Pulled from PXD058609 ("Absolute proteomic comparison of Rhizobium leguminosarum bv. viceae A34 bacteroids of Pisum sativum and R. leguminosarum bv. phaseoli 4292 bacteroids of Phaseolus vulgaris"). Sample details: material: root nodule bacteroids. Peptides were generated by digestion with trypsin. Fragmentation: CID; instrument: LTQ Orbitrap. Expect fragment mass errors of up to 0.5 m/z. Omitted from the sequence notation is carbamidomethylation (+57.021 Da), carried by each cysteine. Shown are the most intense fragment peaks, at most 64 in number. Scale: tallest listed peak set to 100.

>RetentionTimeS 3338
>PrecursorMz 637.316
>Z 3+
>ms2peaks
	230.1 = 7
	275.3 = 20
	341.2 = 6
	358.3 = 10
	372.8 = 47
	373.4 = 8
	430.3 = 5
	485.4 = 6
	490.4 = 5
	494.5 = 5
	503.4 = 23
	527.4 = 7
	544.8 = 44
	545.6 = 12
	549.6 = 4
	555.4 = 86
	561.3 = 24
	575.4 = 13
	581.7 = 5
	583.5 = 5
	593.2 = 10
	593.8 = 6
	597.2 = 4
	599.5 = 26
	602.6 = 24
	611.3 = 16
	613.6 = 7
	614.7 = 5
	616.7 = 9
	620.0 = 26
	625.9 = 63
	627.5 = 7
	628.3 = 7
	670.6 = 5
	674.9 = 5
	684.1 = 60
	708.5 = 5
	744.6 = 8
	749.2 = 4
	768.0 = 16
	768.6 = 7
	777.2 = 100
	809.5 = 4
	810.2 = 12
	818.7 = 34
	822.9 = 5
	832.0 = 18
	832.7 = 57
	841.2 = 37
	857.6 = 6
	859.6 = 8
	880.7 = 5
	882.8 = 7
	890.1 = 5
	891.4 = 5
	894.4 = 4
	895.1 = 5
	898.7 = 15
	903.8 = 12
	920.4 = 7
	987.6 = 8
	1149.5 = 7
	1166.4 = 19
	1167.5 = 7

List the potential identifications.
NDQWYDTKDLKIDGAK - 99%

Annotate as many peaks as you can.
[(777.2, "y13++"), (684.1, "y12++"), (372.8, "y7++"), (544.8, "y10++"), (841.2, "y14++"), (818.7, "b13++"), (599.5, "y15+++"), (561.3, "y14+++"), (602.6, "y11++"), (503.4, "y5+"), (275.3, "y3+"), (1166.4, "b9+"), (832.0, "y14-H2O++"), (768.0, "y13-H2O++"), (898.7, "y15++"), (358.3, "b3+"), (744.6, "y7+"), (987.6, "y9+"), (859.6, "y8+"), (882.8, "b15++"), (1167.5, "b9+ isotope"), (230.1, "b2+"), (341.2, "b3-NH3+"), (430.3, "y8++"), (494.5, "y9++")]